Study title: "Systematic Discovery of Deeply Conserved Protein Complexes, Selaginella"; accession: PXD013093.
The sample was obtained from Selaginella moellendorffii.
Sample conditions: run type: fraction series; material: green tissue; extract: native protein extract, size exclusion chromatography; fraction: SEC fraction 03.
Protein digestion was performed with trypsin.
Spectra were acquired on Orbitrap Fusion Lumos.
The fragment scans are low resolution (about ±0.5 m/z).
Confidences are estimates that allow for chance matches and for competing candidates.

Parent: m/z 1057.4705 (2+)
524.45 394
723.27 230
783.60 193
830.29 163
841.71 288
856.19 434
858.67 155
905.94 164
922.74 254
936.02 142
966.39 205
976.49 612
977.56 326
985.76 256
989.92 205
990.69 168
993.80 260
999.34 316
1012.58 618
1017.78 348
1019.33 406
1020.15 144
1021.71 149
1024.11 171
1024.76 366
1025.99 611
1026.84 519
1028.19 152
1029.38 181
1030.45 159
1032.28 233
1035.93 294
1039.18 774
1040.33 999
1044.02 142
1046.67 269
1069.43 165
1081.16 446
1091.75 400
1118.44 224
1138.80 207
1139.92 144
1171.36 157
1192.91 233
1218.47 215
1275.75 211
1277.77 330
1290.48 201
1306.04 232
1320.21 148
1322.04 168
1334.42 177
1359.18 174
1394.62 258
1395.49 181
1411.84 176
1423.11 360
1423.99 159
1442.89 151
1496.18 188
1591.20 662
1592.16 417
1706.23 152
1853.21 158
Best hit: NM[Oxidation]FDPATETDPEFDIDIK, probability 90%
Mods: oxidation on M2
Formula: C92H136N20O35S
Monoisotopic mass: 2112.9198 Da
Precursor mass error: +3.2 ppm
Matched intensity: 26%
Bonds covered: 8 of 17
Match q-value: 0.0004
Protein match: RRM domain-containing protein (SELMODRAFT_151471, D8S0D1)
Position in protein: 442-459
Protein's organism: Selaginella moellendorffii
Precursor neutral mass: 2112.926 Da
Peak annotations: 976.49 = y8; 1091.75 = y9; 1192.91 = y10; 1322.04 = y11; 1423.11 = y12; 1591.20 = y14; 1706.23 = y15; 1853.21 = y16; 524.45 = b4; 922.74 = b8; 1138.80 = b10; 977.56 = y8 13C; 1139.92 = b10 13C; 1423.99 = y12 13C; 1592.16 = y14 13C